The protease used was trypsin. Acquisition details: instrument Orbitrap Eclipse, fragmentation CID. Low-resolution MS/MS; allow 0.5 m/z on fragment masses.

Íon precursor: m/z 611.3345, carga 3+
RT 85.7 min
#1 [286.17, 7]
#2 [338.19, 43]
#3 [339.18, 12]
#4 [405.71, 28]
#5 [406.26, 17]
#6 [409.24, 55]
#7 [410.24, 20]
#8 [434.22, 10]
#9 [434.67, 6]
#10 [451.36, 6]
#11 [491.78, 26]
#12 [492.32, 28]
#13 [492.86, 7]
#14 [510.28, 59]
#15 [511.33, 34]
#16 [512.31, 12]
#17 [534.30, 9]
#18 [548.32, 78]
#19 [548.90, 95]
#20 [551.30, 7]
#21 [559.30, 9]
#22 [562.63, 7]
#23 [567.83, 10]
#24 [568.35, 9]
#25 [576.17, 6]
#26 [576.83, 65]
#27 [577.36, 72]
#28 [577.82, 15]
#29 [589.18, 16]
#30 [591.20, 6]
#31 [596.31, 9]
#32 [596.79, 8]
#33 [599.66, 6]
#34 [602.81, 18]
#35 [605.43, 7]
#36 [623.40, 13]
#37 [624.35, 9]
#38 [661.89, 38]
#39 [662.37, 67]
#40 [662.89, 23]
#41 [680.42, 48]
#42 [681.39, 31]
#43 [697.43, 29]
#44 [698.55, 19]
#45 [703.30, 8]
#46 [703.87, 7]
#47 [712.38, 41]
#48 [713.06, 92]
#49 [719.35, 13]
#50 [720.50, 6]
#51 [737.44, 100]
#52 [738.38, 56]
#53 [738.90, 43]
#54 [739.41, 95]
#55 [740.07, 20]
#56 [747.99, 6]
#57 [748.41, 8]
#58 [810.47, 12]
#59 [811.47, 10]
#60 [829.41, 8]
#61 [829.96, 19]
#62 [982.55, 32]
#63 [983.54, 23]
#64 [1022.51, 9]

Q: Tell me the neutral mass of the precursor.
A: 1830.982 Da. Working: subtract the proton mass 1.00728 from the m/z, then multiply by 3.

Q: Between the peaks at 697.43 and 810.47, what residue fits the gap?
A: The residue matching the gap of 113.04 is leucine or isoleucine (L/I), residue mass 113.08.

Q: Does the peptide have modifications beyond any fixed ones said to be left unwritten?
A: The answer is yes: a TMTpro tag on the N-terminus.

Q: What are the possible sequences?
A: (tmtpro)-ASAYLGDLGGLTAYR (99%)

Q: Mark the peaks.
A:
  338.19 y2
  409.24 y3
  510.28 y4
  623.40 y5
  680.42 y6
  737.44 y7
  1022.51 y10
  534.30 b3
  697.43 b4
  810.47 b5
  982.55 b7
  491.78 b7++
  548.32 b8++
  576.83 b9++
  661.89 b11++
  712.38 b12++
  747.99 b13++
  829.41 b14++
  559.30 y11-H2O++
  596.31 b10-H2O++
  738.90 b13-H2O++
  410.24 y3 13C
  738.38 y7 13C
  983.54 b7 13C

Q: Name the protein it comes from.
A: AB hydrolase-1 domain-containing protein (KY5_7675, A0A291QMK2), residues 37 to 51.

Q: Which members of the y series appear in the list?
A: y2, y3, y4, y5, y6, y7 and y10.